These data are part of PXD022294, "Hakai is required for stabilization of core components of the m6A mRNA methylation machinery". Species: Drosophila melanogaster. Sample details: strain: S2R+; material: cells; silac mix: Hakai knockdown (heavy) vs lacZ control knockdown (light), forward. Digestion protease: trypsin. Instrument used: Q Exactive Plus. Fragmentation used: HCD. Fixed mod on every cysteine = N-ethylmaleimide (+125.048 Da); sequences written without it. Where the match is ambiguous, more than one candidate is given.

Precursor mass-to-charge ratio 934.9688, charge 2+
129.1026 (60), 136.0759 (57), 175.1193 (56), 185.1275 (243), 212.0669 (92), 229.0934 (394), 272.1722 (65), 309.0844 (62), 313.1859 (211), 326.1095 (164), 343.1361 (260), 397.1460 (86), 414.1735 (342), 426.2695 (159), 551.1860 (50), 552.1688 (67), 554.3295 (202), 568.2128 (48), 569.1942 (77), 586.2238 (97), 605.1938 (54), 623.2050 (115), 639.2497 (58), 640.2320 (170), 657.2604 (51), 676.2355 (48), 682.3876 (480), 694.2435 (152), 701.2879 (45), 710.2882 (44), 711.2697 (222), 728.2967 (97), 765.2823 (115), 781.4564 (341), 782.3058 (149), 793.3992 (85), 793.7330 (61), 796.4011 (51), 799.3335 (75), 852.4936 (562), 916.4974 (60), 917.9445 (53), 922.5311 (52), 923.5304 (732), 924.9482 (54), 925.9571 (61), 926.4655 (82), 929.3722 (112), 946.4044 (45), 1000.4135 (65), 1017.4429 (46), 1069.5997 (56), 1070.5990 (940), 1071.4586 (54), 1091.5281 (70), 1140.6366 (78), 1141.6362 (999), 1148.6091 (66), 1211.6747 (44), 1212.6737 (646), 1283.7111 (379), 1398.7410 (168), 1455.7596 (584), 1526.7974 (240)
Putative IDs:
#1 NNNAGDAAAFAAVQQIQR(+10.01) - 99%
Modified residues: a heavy SILAC label on R18 | Monoisotopic mass: 1867.9164 Da | Bonds covered: 16 of 17 | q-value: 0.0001 | Protein: Homocysteine-induced endoplasmic reticulum protein, isoform A (Herp, Q9VLW9) | Organism: Drosophila melanogaster | Precursor neutral mass: 1867.923 Da | Residues the ladder does not order: none
Assigned peaks: 185.13 y1, 313.19 y2, 426.27 y3, 554.33 y4, 682.39 y5, 781.46 y6, 852.49 y7, 923.53 y8, 1070.60 y9, 1141.64 y10, 1212.67 y11, 1283.71 y12, 1398.74 y13, 1455.76 y14, 1526.80 y15, 229.09 b2, 343.14 b3, 414.17 b4, 586.22 b6, 657.26 b7, 728.30 b8, 799.33 b9, 946.40 b10, 1017.44 b11, 212.07 b2-NH3, 326.11 b3-NH3, 397.15 b4-NH3, 568.21 b6-H2O, 569.19 b6-NH3, 639.25 b7-H2O, 640.23 b7-NH3, 710.29 b8-H2O, 711.27 b8-NH3, 782.31 b9-NH3, 929.37 b10-NH3, 1000.41 b11-NH3, 1071.46 b12-NH3, 925.96 prec-H2O^2, 926.47 prec-H2O^2 M+1